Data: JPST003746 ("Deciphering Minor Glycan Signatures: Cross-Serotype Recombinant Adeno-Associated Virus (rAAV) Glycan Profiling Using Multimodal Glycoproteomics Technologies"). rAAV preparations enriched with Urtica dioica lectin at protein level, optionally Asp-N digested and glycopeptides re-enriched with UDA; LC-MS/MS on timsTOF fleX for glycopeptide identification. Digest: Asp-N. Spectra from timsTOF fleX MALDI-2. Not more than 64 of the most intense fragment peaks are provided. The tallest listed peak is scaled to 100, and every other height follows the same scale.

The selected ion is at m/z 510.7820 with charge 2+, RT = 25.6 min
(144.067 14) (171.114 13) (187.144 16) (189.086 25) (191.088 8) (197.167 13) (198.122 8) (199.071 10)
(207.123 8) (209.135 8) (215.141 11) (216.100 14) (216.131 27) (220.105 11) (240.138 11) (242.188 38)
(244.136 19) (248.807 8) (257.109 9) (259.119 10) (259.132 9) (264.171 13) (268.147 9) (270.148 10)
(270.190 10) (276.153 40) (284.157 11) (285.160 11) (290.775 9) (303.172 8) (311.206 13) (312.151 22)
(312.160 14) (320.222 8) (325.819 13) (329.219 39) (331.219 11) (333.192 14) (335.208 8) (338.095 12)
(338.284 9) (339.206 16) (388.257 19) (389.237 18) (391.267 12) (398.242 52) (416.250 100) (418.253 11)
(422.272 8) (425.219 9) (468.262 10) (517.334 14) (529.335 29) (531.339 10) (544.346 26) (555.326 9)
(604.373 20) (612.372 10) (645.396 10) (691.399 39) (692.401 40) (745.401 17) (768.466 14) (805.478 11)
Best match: DTISSKLKE [99%]
PTMs: none; Elemental formula: C43H77N11O17; Matched intensity: 20%; Bond coverage: 5 of 8; Neutral mass: 1019.549 Da
Ion assignments: 189.086 a2; 199.071 b2-H2O; 259.132 y2-NH3; 276.153 y2; 312.151 b3-H2O; 389.237 y3; 517.334 y4; 604.373 y5; 691.399 y6; 745.401 b7